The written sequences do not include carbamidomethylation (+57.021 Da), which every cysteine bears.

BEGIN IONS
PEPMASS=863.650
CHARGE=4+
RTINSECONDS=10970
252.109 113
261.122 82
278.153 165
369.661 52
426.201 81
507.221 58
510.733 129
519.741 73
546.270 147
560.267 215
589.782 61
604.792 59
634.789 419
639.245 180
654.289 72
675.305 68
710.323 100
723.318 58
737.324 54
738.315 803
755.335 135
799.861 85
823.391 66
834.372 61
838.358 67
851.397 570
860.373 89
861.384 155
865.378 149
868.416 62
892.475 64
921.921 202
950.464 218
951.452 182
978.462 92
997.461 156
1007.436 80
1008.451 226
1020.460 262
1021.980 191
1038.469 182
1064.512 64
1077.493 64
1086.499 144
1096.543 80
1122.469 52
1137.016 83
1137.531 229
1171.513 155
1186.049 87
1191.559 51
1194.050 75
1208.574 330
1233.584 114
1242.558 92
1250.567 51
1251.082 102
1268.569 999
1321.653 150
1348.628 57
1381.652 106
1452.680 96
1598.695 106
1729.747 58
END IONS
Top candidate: NHSEGGGVIVNNTESILMSYDHVELTFNDMK picked at isotope +1
Conf.: moderate, 80%
Could also be: NHSEGGGVIVNN[Deamidated]TESILMSYDHVELTFNDMK (very low, 5%)
From protein: WW domain-binding protein 2 (WBP2, Q969T9) | Protein positions: 6-36 | Species: Homo sapiens | Measured neutral mass: 3450.571 Da (M+1 peak)
Fragment assignments, taking the likeliest candidate: 278.153 y2 +MK, 507.221 y4 +ND, 654.289 y5 +F, 755.335 y6 +T, 868.416 y7 +L, 997.461 y8 +E, 1233.584 y10 +HV, 1348.628 y11 +D, 1598.695 y13 +SY, 799.861 y13^2, 1729.747 y14 +M, 865.378 y14^2, 921.921 y15^2 +L, 978.462 y16^2 +I, 1021.980 y17^2 +S, 1086.499 y18^2 +E, 1137.016 y19^2 +T, 1194.050 y20^2 +N, 834.372 y21^3 +N, 252.109 b2 +NH, 639.245 b7, 738.315 b8 +V, 369.661 b8^2, 851.397 b9 +I, 426.201 b9^2, 950.464 b10 +V, 1064.512 b11 +N, 589.782 b12^2 +N, 737.324 y6-18, 1077.493 y18-18^2, 1242.558 y21-17^2, 710.323 a8
Apparently also in the isolation window: KYSNEDTLSVALPYFWEHFDK [z=3] - 675.305 y5, 838.358 b7, 861.384 y6, 1008.451 y7, 1038.469 b9, 1137.531 b10, 1171.513 y8, 1208.574 b11, 1268.569 y9, 1321.653 b12, 1381.652 y10, 1452.680 y11

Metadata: Species: Homo sapiens. Recorded for this sample: material: cultured cells; medium: RPMI 1640 with 10% fetal calf serum. The proteins underwent trypsin digestion. The data were collected using HCD fragmentation.